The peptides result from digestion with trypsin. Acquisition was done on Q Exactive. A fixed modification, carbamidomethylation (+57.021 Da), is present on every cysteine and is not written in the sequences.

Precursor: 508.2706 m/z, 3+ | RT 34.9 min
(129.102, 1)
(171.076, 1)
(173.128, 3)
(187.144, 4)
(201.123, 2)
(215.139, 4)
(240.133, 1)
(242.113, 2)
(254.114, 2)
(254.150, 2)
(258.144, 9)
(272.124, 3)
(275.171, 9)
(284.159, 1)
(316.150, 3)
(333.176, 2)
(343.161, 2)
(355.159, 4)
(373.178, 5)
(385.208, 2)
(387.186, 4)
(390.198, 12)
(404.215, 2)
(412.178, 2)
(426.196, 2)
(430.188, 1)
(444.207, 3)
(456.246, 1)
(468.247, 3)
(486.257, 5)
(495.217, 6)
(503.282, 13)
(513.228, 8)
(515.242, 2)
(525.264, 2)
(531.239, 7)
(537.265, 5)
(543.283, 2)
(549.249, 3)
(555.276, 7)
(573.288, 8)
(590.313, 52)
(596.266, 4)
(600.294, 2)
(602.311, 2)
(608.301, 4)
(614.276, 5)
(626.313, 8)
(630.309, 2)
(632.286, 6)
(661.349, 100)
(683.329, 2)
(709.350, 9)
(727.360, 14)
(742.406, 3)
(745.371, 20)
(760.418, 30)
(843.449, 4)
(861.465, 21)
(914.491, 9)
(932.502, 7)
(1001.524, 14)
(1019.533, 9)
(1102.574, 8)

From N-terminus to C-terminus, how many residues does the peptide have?
The peptide is 15 residues long.

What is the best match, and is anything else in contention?
ITSTTSATVASLDQK
P(correct): 99%

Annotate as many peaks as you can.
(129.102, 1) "y1-H2O"
(171.076, 1) "?"
(173.128, 3) "int. TV-CO"
(187.144, 4) "a2"
(201.123, 2) "int. TV"
(215.139, 4) "b2"
(240.133, 1) "?"
(242.113, 2) "?"
(254.114, 2) "?"
(254.150, 2) "?"
(258.144, 9) "y2-NH3"
(272.124, 3) "?"
(275.171, 9) "y2"
(284.159, 1) "b3-H2O"
(316.150, 3) "int. SLD"
(333.176, 2) "?"
(343.161, 2) "?"
(355.159, 4) "?"
(373.178, 5) "?"
(385.208, 2) "b4-H2O"
(387.186, 4) "int. ASLD"
(390.198, 12) "y3"
(404.215, 2) "?"
(412.178, 2) "?"
(426.196, 2) "?"
(430.188, 1) "?"
(444.207, 3) "int. SLDQ"
(456.246, 1) "?"
(468.247, 3) "?"
(486.257, 5) "b5-H2O"
(495.217, 6) "?"
(503.282, 13) "y4"
(513.228, 8) "?"
(515.242, 2) "?"
(525.264, 2) "?"
(531.239, 7) "?"
(537.265, 5) "?"
(543.283, 2) "?"
(549.249, 3) "?"
(555.276, 7) "?"
(573.288, 8) "b6-H2O"
(590.313, 52) "y5"
(596.266, 4) "?"
(600.294, 2) "?"
(602.311, 2) "y12-H2O^2"
(608.301, 4) "?"
(614.276, 5) "?"
(626.313, 8) "?"
(630.309, 2) "?"
(632.286, 6) "?"
(661.349, 100) "y6"
(683.329, 2) "?"
(709.350, 9) "?"
(727.360, 14) "?"
(742.406, 3) "y7-H2O"
(745.371, 20) "b8-H2O"
(760.418, 30) "y7"
(843.449, 4) "y8-H2O"
(861.465, 21) "y8"
(914.491, 9) "y9-H2O"
(932.502, 7) "y9"
(1001.524, 14) "y10-H2O"
(1019.533, 9) "y10"
(1102.574, 8) "y11-H2O"

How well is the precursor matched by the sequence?
Error +0.9 ppm vs. calculated m/z 508.2701.

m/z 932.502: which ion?
m/z 932.502 is labelled y9, which refers to the last 9 residues (ATVASLDQK), charge 1+.